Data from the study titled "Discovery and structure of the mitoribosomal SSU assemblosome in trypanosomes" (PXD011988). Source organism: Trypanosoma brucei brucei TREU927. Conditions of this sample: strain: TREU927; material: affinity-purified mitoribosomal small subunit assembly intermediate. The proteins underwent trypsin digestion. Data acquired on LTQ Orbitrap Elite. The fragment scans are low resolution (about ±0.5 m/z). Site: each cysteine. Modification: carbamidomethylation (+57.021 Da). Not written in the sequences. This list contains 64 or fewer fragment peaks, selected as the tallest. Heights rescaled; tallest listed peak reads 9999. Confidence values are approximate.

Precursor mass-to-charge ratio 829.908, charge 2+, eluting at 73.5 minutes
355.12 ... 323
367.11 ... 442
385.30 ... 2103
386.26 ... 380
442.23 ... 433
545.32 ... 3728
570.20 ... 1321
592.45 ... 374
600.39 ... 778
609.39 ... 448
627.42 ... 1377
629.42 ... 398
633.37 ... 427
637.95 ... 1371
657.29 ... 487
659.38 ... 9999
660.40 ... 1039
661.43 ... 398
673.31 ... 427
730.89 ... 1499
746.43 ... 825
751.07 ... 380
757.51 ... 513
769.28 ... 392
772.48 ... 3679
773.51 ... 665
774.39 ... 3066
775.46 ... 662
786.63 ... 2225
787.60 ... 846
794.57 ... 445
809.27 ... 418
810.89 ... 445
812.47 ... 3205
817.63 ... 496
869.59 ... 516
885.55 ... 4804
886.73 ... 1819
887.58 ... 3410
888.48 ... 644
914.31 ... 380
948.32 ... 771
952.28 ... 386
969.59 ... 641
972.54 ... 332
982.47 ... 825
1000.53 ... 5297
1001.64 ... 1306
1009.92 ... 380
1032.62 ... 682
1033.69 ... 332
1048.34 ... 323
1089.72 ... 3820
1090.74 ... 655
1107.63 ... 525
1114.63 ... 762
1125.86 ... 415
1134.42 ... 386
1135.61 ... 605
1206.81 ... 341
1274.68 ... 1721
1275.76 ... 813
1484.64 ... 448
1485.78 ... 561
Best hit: (-17.03)-QSWGQGFLINCPLR
Confidence: confident, 99%
Formula: C75H111N21O20S; Intensity explained: 76%; Bond coverage: 11 of 13; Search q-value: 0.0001; Measured neutral mass: 1657.801 Da
Assignments: b_3-H2O at 367.11, y_3 at 385.30, y_3 isotope at 386.26, b_4 at 442.23, y_4 at 545.32, b_5 at 570.20, b_6 at 627.42, y_11++ at 637.95, y_5 at 659.38, y_5 isotope at 660.40, y_12++ at 730.89, a_7 at 746.43, y_6 at 772.48, y_6 isotope at 773.51, b_7 at 774.39, b_7 isotope at 775.46, b_8-H2O at 869.59, y_7 at 885.55, y_7 isotope at 886.73, b_8 at 887.58, b_8 isotope at 888.48, a_9 at 972.54, b_9-H2O at 982.47, b_9 at 1000.53, b_9 isotope at 1001.64, y_8 at 1032.62, y_8 isotope at 1033.69, y_9 at 1089.72, y_9 isotope at 1090.74, b_10 at 1114.63, y_11 at 1274.68, y_11 isotope at 1275.76, b_13 at 1484.64